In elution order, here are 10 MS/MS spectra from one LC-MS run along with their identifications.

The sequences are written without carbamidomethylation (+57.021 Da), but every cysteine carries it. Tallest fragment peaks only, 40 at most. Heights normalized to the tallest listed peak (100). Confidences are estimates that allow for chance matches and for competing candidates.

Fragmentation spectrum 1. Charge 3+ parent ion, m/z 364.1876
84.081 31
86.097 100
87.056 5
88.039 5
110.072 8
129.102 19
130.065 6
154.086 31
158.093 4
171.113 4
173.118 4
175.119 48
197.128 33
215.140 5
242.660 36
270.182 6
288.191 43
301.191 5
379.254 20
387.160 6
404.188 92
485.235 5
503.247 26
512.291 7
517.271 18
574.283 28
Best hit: KATSDAINDR, probability 99%
Modified residues: none | Error: -0.4 ppm | Intensity explained: 62% | Organism: Amycolatopsis mediterranei
Matched peaks:
y1	175.12
y3	404.19
y4	517.27
b3	301.19
b5	503.25
b6	574.28
y1-NH3	158.09
y3-NH3	387.16
b5-H2O	485.24
immonium K-NH3	84.08
immonium L/I	86.10
immonium N	87.06
immonium D	88.04

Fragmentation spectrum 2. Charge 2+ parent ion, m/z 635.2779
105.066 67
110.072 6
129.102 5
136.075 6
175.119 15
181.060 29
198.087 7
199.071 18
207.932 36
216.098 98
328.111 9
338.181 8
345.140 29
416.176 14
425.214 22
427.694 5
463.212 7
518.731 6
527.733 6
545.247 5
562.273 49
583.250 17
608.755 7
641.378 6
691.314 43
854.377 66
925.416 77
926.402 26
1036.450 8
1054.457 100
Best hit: SQEAYEHSYR, probability 99%
Modified residues: none | Error: -0.7 ppm | Intensity explained: 78% | Organism: Amycolatopsis mediterranei
Matched peaks:
y1	175.12
y2	338.18
y3	425.21
y4	562.27
y5	691.31
y6	854.38
y6++	427.69
y7	925.42
y7++	463.21
y8	1054.46
y8++	527.73
b2	216.10
b3	345.14
b4	416.18
y4-NH3	545.25
y8-H2O	1036.45
y8-H2O++	518.73
y9-NH3++	583.25
b2-H2O	198.09
b2-NH3	199.07
b3-NH3	328.11
immonium H	110.07
immonium Y	136.08

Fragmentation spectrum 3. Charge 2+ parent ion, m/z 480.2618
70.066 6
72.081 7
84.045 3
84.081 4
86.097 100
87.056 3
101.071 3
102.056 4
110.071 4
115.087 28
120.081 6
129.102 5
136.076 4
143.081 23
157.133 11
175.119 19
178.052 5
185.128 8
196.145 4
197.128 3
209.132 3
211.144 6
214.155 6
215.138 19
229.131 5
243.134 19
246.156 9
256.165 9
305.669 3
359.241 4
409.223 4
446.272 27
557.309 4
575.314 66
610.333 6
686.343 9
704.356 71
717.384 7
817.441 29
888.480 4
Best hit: AALEESIAR, probability 99%
Modified residues: none | Error: +0.7 ppm | Intensity explained: 84% | Organism: Amycolatopsis mediterranei
Matched peaks:
y1	175.12
y2	246.16
y3	359.24
y4	446.27
y5	575.31
y6	704.36
y7	817.44
y7++	409.22
y8	888.48
b2	143.08
b3	256.17
y2-NH3	229.13
y5-H2O	557.31
y6-H2O	686.34
a2	115.09
AL-CO internal	157.13
AL internal	185.13
LE-CO internal	215.14
LE internal	243.13
immonium E-H2O	84.05
immonium L/I	86.10
immonium E	102.06

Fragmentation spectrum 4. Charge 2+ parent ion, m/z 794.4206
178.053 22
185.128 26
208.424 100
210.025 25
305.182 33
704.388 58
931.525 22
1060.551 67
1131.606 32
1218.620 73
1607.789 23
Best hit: LAGQSAEQVNATLSAK, probability 90%
Modified residues: none | Error: +0.2 ppm | Intensity explained: 65% | Organism: Amycolatopsis mediterranei
Matched peaks:
y3	305.18
y7	704.39
y9	931.53
y10	1060.55
y11	1131.61
y12	1218.62
b2	185.13

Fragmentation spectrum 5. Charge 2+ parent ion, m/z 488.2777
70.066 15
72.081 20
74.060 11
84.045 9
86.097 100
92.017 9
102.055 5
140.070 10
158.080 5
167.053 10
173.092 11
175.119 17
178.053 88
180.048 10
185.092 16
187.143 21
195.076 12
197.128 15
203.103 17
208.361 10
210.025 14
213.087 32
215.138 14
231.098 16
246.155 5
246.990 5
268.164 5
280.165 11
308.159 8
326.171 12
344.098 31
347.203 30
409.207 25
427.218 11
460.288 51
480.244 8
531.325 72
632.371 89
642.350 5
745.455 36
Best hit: ETLTALTAR, probability 99%
Modified residues: none | Error: +1.2 ppm | Intensity explained: 64% | Organism: Amycolatopsis mediterranei
Matched peaks:
y1	175.12
y2	246.16
y3	347.20
y4	460.29
y5	531.33
y6	632.37
y7	745.46
b2	231.10
b2-H2O	213.09
b3-H2O	326.17
b4-H2O	427.22
a1	102.06
a2	203.10
TA internal	173.09
TL-CO internal	187.14
TL-H2O internal	197.13
TL internal	215.14
immonium T	74.06
immonium E-H2O	84.05
immonium L/I	86.10

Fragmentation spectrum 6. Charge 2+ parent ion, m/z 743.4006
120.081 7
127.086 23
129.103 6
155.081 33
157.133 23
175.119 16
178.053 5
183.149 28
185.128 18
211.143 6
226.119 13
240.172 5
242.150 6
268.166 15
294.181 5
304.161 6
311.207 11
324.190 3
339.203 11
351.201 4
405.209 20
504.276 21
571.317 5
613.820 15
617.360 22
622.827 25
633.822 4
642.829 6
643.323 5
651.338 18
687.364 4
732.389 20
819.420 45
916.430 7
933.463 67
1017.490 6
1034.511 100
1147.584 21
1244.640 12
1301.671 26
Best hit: IAGPLTNSDIVTER, probability 99%
Modified residues: none | Error: +2.1 ppm | Intensity explained: 92% | Organism: Amycolatopsis mediterranei
Matched peaks:
y1	175.12
y2	304.16
y3	405.21
y4	504.28
y5	617.36
y6	732.39
y7	819.42
y8	933.46
y9	1034.51
y10	1147.58
y11	1244.64
y11++	622.83
y12	1301.67
y12++	651.34
b2	185.13
b3	242.15
b4	339.20
y8-NH3	916.43
y9-NH3	1017.49
y11-H2O++	613.82
y12-NH3++	642.83
a2	157.13
a4	311.21
GP-CO internal	127.09
GP internal	155.08
PL-CO internal	183.15
PL internal	211.14
AGP internal	226.12
GPL internal	268.17

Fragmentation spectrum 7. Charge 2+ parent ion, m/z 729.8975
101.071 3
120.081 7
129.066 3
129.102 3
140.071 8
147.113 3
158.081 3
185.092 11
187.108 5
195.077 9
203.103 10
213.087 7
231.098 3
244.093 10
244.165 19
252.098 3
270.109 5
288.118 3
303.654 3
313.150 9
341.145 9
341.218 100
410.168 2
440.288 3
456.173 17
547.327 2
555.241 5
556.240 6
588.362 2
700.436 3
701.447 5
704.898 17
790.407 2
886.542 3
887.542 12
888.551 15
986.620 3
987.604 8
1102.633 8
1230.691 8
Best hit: ETGADVSVIFVPPK, probability 99%
Modified residues: none | Error: +2.6 ppm | Intensity explained: 62% | Organism: Amycolatopsis mediterranei
Matched peaks:
y1	147.11
y2	244.17
y3	341.22
y4	440.29
y6	700.44
y8	886.54
b2	231.10
b3	288.12
y1-H2O	129.10
b2-H2O	213.09
b3-H2O	270.11
b4-H2O	341.15
b5-H2O	456.17
b6-H2O	555.24
a2	203.10
GA-CO internal	101.07
GA internal	129.07
VS internal	187.11
GAD internal	244.09
immonium F	120.08

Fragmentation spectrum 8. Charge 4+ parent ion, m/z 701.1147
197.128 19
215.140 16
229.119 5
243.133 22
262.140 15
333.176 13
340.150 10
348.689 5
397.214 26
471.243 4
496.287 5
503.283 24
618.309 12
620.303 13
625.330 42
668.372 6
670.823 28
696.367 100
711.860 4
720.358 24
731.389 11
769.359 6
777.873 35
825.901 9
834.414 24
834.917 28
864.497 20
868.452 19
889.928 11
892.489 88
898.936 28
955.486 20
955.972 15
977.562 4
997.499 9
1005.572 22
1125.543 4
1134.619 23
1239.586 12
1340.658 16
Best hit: RLPEEAPVIELDVTNQEHLDGLADK, probability 99%
Modified residues: none | Error: +1.9 ppm | Intensity explained: 94% | Organism: Amycolatopsis mediterranei
Matched peaks:
y2	262.14
y3	333.18
y5	503.28
y6	618.31
y7	731.39
y8	868.45
y9	997.50
y10	1125.54
y11	1239.59
y11++	620.30
y12++	670.82
y13++	720.36
y14++	777.87
y15++	834.41
y16++	898.94
y17++	955.49
b4	496.29
b5	625.33
b6	696.37
b6++	348.69
b7++	397.21
b8	892.49
b9	1005.57
b10	1134.62
y14-NH3++	769.36
y15-NH3++	825.90
y16-H2O++	889.93
a6	668.37
a8	864.50
PV internal	197.13
IE-CO internal	215.14
LD internal	229.12
IE internal	243.13
IELD internal	471.24
y15++ iso1	834.92

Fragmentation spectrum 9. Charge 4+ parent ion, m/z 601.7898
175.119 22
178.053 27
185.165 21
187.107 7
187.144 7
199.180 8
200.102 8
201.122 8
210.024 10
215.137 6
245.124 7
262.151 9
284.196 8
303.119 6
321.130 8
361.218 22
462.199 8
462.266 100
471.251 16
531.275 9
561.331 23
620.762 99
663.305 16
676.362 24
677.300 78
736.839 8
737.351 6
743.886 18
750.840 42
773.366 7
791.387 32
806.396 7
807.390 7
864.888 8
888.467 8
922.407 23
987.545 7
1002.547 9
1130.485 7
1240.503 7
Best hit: DTTSAGRHPDSDIFLDDVTVSR, probability 90%
Modified residues: none | Error: -0.1 ppm | Intensity explained: 67% | Organism: Amycolatopsis mediterranei
Matched peaks:
y1	175.12
y2	262.15
y3	361.22
y4	462.27
y5	561.33
y6	676.36
y7	791.39
b12++	620.76
b13++	677.30
b14++	750.84
b16++	864.89
b17++	922.41
y2-NH3	245.12
VS internal	187.11
VT internal	201.12

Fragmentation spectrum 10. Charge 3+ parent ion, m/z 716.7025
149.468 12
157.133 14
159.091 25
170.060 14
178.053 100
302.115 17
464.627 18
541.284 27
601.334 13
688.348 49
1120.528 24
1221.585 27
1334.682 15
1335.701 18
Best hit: WDNTIAILTGDFLFAHASR, probability 90%
Modified residues: none | Error: +2.6 ppm | Intensity explained: 43% | Organism: Amycolatopsis mediterranei
Matched peaks:
y5	541.28
y6	688.35
y11	1221.59
y12	1334.68
b2	302.12
immonium W	159.09

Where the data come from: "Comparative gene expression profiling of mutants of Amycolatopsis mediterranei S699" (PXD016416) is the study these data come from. The sample was prepared from Amycolatopsis mediterranei S699. Sample conditions: material: cells. Digestion was done with trypsin. The spectra were recorded on Q Exactive.